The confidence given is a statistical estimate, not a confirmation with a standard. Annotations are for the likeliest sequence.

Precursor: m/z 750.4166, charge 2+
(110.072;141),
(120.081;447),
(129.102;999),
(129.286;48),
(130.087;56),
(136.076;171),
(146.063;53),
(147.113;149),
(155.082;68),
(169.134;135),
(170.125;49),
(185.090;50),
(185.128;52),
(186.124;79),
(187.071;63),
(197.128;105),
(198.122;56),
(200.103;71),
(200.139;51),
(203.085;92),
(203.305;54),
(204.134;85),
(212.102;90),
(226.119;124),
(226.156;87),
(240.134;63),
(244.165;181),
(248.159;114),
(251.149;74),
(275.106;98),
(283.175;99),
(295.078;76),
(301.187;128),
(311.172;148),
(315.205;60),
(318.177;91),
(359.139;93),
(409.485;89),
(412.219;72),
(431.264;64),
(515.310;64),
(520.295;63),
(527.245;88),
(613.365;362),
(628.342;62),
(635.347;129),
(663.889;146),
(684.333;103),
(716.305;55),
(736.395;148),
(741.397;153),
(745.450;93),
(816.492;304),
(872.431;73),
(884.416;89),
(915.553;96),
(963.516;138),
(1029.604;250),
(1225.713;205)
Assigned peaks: 129.102 [y1-H2O], 130.087 [y1-NH3], 146.063 [a1], 147.113 [y1], 248.159 [y2], 275.106 [b2], 311.172 [internal PVN], 412.219 [internal TPVN], 515.310 [y9++], 613.365 [y11++], 663.889 [y12++], 684.333 [b6], 745.450 [y6], 816.492 [y7], 915.553 [y8], 963.516 [b9-H2O], 1029.604 [y9], 1225.713 [y11]
Interpretation: (ac)-MTPVNVALIRDTK
Estimated confidence: near certain
Other possibilities: none
Modifications: acetylation on the N-terminus
Chemical formula: C65H114N18O20S
Precursor error: +0.6 ppm
Intensity explained: 46%
Cleavages seen: 8 of 12
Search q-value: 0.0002
Order taken from the database: P3-V4, L8-D11

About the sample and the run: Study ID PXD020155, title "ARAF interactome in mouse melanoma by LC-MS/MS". Organism of origin: Mus musculus. The study asks which proteins bind ARAF in NRAS-mutated mouse melanoma cells. Endogenous ARAF was immunoprecipitated from ARAF-only cells (BRAF and CRAF double knockout, 5 replicates) and from control cells with shRNA knockdown of ARAF (4 replicates). The immune complexes were compared by label-free quantitative LC-MS/MS. Sample conditions: strain: NRAS-mutated mouse melanoma cells; material: cultured melanoma cells; medium: HAM F-12 with 10% fetal bovine serum; extract: anti-ARAF immunoprecipitation, on-bead tryptic digest. The protease here was trypsin. Fragmentation was carried out by HCD, with Q Exactive HF-X as the instrument.